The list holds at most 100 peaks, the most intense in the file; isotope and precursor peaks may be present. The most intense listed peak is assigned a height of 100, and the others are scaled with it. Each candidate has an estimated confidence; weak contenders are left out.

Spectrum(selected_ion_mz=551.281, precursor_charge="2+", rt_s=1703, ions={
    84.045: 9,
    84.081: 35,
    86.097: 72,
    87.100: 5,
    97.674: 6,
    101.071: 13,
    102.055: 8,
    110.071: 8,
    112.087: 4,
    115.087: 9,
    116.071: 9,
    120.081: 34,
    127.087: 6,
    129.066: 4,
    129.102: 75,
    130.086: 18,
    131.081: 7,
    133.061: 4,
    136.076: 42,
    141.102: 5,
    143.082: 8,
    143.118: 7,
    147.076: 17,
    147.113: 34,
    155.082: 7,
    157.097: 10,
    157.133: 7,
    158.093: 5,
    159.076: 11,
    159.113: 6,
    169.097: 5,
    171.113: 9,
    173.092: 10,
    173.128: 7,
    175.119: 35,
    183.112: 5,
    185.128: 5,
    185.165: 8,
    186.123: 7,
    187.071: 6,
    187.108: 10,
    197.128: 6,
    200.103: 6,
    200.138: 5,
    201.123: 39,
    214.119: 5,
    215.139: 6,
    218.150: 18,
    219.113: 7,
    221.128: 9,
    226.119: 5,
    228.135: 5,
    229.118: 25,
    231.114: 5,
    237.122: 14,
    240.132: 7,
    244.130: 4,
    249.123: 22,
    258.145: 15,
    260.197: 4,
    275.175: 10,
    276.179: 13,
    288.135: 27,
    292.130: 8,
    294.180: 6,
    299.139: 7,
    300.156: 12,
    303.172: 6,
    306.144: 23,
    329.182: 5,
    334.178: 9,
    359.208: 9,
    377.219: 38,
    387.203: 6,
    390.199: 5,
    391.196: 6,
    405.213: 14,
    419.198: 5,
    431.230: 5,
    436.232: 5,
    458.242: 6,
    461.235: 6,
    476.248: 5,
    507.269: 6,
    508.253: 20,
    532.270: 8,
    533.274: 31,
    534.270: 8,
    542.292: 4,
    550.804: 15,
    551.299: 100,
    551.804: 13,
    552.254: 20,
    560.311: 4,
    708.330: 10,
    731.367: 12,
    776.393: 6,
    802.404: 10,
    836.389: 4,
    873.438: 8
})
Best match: DLAAAQAAGDAK - high, 99%
PTMs: none; Bond coverage: 8 of 11; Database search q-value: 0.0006; Observed mass: 1100.547 Da
Marked peaks:
- 147.113: y1
- 218.150: y2
- 390.199: y4
- 461.235: y5
- 532.270: y6
- 731.367: y8
- 802.404: y9
- 873.438: y10
- 229.118: b2
- 300.156: b3
- 129.102: y1-H2O
- 130.086: y1-NH3
- 200.138: y2-H2O
- 201.123: a2
- 200.103: int(AAG)
- 214.119: int(AAA)
- 84.045: immonium Q-NH3
- 84.081: immonium K-NH3
- 86.097: immonium L/I
- 101.071: immonium Q
- 87.100: immonium L/I isotope

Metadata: Protease used: trypsin. Spectra from Q Exactive Plus, fragmentation method HCD.